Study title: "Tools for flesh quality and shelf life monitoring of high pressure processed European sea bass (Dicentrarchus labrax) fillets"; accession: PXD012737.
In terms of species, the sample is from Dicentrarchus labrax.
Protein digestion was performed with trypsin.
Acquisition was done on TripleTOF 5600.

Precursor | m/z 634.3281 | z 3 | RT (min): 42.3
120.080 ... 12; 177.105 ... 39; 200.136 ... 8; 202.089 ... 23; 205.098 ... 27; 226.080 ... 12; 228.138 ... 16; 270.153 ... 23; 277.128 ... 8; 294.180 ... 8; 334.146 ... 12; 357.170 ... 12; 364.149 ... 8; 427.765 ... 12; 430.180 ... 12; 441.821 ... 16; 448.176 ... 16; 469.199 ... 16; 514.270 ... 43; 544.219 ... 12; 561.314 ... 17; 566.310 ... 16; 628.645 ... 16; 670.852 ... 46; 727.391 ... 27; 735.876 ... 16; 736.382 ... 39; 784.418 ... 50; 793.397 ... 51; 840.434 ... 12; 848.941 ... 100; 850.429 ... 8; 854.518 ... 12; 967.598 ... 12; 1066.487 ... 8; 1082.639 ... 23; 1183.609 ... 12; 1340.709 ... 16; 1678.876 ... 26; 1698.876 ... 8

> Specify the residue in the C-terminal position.
Lysine, symbol K.

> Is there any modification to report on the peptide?
No modifications to list.

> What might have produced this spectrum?
GFENIEEDIKLVGYFK, 0.99

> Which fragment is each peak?
immonium F 120.08
a2 177.11
b2 205.10
y2 294.18
b3 334.15
y7(2+) 427.77
b4-H2O 430.18
b4 448.18
y4 514.27
prec-NH3(3+) 628.65
y11(2+) 670.85
y12(2+) 727.39
y13(2+) 784.42
y14-NH3(2+) 840.43
y14(2+) 848.94
y7 854.52
y8 967.60
y9 1082.64
y11 1340.71
y14-H2O 1678.88

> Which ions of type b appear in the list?
b2, b3 and b4.

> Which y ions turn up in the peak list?
y2, y4, y7, y8, y9, y11, y12, y13 and y14.

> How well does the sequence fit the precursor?
Against the calculated m/z of 634.3279, the error is +0.3 ppm.